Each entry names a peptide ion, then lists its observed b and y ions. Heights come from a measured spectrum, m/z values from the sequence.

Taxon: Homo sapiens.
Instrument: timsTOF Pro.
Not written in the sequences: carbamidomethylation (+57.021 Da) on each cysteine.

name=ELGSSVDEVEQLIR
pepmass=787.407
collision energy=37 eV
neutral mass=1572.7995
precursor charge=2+
243.134: 459 [b2]
288.203: 400 [y2]
300.155: 276 [b3]
387.187: 424 [b4]
401.287: 165 [y3]
474.219: 365 [b5]
529.346: 1000 [y4]
573.288: 276 [b6]
658.388: 876 [y5]
688.315: 323 [b7]
757.457: 965 [y6]
817.357: 206 [b8]
886.499: 312 [y7]
916.426: 447 [b9]
1001.526: 453 [y8]
1045.468: 153 [b10]
1100.595: 335 [y9]
1187.627: 323 [y10]
1274.659: 259 [y11]
1286.611: 124 [b12]
1331.680: 406 [y12]

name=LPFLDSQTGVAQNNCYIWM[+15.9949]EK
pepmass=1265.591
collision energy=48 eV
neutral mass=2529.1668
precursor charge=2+
358.213: 575 [b3]
423.191: 466 [y3]
471.297: 336 [b4]
586.324: 500 [b5]
609.270: 1000 [y4]
722.354: 336 [y5]
801.414: 336 [b7]
885.417: 68 [y6]
902.462: 521 [b8]
959.483: 322 [b9]
1058.552: 144 [b10]
1257.647: 301 [b12]
1273.534: 68 [y9]
1401.593: 158 [y10]
1472.630: 68 [y11]

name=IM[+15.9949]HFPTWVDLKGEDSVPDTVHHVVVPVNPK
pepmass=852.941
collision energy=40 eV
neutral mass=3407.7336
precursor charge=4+
244.166: 410 [y2]
261.127: 333 [b2]
358.208: 226 [y3]
398.186: 554 [b3]
457.277: 118 [y4]
465.221: 446 [b7++]
494.801: 349 [y9++]
514.755: 292 [b8++]
545.254: 426 [b4]
554.330: 1000 [y5]
563.330: 328 [y10++]
572.268: 67 [b9++]
642.307: 77 [b5]
653.398: 62 [y6]
663.388: 246 [y12++]
692.858: 595 [b11++]
743.354: 51 [b6]
752.466: 246 [y7]
769.428: 636 [y14++]
785.890: 287 [b13++]
843.403: 297 [b14++]
851.535: 518 [y8]
862.478: 359 [y16++]
886.919: 123 [b15++]
929.434: 215 [b7]
984.513: 282 [y18++]
988.594: 205 [y9]
1013.024: 431 [y19++]
1028.502: 56 [b8]
1077.071: 200 [y20++]
1093.017: 210 [b19++]
1125.653: 62 [y10]
1133.613: 108 [y21++]
1142.551: 267 [b20++]
1143.529: 62 [b9]
1191.127: 62 [y22++]
1211.081: 497 [b21++]
1256.613: 56 [b10]
1279.610: 138 [b22++]

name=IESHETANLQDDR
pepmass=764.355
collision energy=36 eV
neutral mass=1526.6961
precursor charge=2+
243.134: 528 [b2]
290.146: 141 [y2]
405.173: 589 [y3]
467.225: 417 [b4]
533.231: 233 [y4]
596.267: 1000 [b5]
646.315: 368 [y5]
697.315: 307 [b6]
760.358: 68 [y6]
768.352: 319 [b7]
831.396: 938 [y7]
882.395: 276 [b8]
932.443: 564 [y8]
995.479: 141 [b9]
1061.486: 350 [y9]
1238.565: 61 [b11]
1285.577: 68 [y11]

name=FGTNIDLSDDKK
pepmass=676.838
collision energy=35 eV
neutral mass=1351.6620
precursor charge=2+
275.208: 618 [y2]
306.145: 632 [b3]
390.235: 806 [y3]
420.188: 431 [b4]
505.262: 438 [y4]
533.272: 354 [b5]
592.294: 542 [y5]
648.299: 438 [b6]
705.378: 625 [y6]
761.383: 111 [b7]
820.405: 1000 [y7]
933.489: 160 [y8]
1047.532: 410 [y9]
1148.579: 333 [y10]
1205.601: 250 [y11]

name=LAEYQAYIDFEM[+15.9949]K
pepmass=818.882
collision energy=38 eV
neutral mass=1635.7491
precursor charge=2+
294.148: 426 [y2]
314.171: 386 [b3]
423.191: 644 [y3]
477.234: 535 [b4]
570.259: 1000 [y4]
605.293: 446 [b5]
676.330: 416 [b6]
685.286: 782 [y5]
798.370: 218 [y6]
839.393: 752 [b7]
952.477: 228 [b8]
961.434: 792 [y7]
1032.471: 208 [y8]
1160.529: 238 [y9]
1323.593: 515 [y10]
1523.672: 109 [y12]

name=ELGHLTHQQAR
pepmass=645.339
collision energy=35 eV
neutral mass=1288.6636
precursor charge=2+
374.215: 593 [y3]
437.214: 605 [b4]
502.273: 778 [y4]
550.298: 691 [b5]
639.332: 729 [y5]
651.346: 790 [b6]
740.380: 296 [y6]
853.464: 1000 [y7]
916.464: 161 [b8]
1115.559: 333 [b10]

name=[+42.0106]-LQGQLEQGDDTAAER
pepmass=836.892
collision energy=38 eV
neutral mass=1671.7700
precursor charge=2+
284.160: 304 [b2]
341.182: 522 [b3]
375.199: 104 [y3]
446.236: 948 [y4]
469.241: 1000 [b4]
547.283: 313 [y5]
582.325: 617 [b5]
662.310: 409 [y6]
711.367: 792 [b6]
777.337: 661 [y7]
834.359: 626 [y8]
839.426: 191 [b7]
962.417: 278 [y9]
1091.460: 565 [y10]
1204.544: 435 [y11]
1369.623: 235 [b13]
1389.624: 409 [y13]

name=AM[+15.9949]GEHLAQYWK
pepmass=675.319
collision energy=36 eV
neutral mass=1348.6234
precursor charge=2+
219.080: 549 [b2]
276.101: 347 [b3]
333.192: 1000 [y2]
405.144: 479 [b4]
496.255: 681 [y3]
542.203: 819 [b5]
624.314: 486 [y4]
655.287: 528 [b6]
695.351: 764 [y5]
726.324: 458 [b7]
808.435: 632 [y6]
854.383: 764 [b8]
945.494: 542 [y7]
1017.446: 326 [b9]
1131.558: 347 [y9]
1203.525: 146 [b10]

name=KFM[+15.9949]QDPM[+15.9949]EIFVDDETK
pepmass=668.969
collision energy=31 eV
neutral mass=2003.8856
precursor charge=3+
276.171: 410 [b2]
333.649: 390 [b5++]
377.203: 420 [y3]
382.176: 105 [b6++]
423.206: 215 [b3]
427.201: 500 [y7++]
455.694: 440 [b7++]
492.230: 225 [y4]
520.215: 460 [b8++]
551.265: 260 [b4]
576.757: 410 [b9++]
607.257: 475 [y5]
650.291: 295 [b10++]
666.292: 805 [b5]
670.308: 500 [y11++]
706.325: 860 [y6]
727.821: 255 [y12++]
763.344: 230 [b6]
853.394: 1000 [y7]
910.380: 220 [b7]
966.478: 135 [y8]
1039.422: 490 [b8]
1095.521: 230 [y9]
1152.506: 235 [b9]
1242.556: 120 [y10]